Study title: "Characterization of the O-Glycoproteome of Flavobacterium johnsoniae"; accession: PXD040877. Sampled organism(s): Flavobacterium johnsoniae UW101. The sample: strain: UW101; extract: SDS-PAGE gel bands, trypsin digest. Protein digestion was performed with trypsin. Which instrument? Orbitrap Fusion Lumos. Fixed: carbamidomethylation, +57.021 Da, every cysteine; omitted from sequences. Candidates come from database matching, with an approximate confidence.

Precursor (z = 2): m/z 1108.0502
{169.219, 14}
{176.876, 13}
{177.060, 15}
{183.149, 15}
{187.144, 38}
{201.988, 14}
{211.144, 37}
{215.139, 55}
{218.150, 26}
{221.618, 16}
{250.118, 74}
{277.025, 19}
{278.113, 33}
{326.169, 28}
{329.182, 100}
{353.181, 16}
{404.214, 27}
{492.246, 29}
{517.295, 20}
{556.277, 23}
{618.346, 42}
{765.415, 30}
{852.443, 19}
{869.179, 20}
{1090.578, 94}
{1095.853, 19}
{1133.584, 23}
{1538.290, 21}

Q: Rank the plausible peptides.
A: TINYINENYPDIFTIADAK
Confidence: 99%

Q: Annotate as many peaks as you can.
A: [(187.144, "a2"), (215.139, "b2"), (218.150, "y2"), (250.118, "int. NY-CO"), (278.113, "int. NY"), (326.169, "int. PDI"), (329.182, "b3"), (404.214, "y4"), (492.246, "b4"), (517.295, "y5"), (618.346, "y6"), (765.415, "y7"), (1090.578, "y10")]

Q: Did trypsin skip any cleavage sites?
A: Missed cleavages: none.

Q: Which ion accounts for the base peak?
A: For m/z 329.182, the assignment is b3: the first 3 residues (TIN), charge 1+.

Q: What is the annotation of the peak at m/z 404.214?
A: The signal at m/z 404.214 is annotated y4: the last 4 residues (ADAK), charge 1+.

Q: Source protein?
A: Orotidine 5'-phosphate decarboxylase (pyrF, A5FHG4), residues 78 to 96.